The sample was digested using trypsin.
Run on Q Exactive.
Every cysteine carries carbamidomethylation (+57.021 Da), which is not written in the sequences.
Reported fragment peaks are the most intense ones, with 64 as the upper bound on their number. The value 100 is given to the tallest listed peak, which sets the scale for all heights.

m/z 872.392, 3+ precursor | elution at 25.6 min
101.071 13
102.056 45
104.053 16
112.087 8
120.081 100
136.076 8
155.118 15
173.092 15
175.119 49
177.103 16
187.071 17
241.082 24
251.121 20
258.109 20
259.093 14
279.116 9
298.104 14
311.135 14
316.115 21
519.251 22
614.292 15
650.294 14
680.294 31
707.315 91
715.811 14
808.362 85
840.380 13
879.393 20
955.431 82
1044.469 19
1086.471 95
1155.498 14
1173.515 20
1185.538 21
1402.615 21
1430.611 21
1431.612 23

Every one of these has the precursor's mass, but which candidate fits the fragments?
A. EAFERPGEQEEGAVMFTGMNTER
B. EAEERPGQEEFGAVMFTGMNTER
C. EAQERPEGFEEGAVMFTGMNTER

C
b and y ions with a match: 13 for A, 12 for B and 15 for C.

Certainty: secure, 99%
Peak annotations: [(120.081, "imm F"), (1086.471, "y9"), (707.315, "y6"), (808.362, "y7"), (955.431, "y8"), (175.119, "y1"), (102.056, "a1"), (680.294, "b12²⁺"), (241.082, "internal-EE-H2O"), (1431.612, "b13 13C"), (519.251, "y4"), (1402.615, "a13"), (316.115, "internal-EEG"), (1185.538, "y10"), (1430.611, "b13"), (879.393, "b8-H2O"), (251.121, "y4-H2O²⁺"), (258.109, "internal-QE"), (1173.515, "b10"), (1044.469, "b9"), (187.071, "internal-EG"), (104.053, "imm M"), (614.292, "b5"), (173.092, "a2"), (1155.498, "b10-H2O"), (311.135, "b3-H2O"), (298.104, "internal-EEG-H2O"), (650.294, "y5"), (259.093, "internal-EE"), (715.811, "b13²⁺"), (101.071, "imm Q"), (840.380, "b7"), (279.116, "internal-MF"), (112.087, "imm R-NH3")]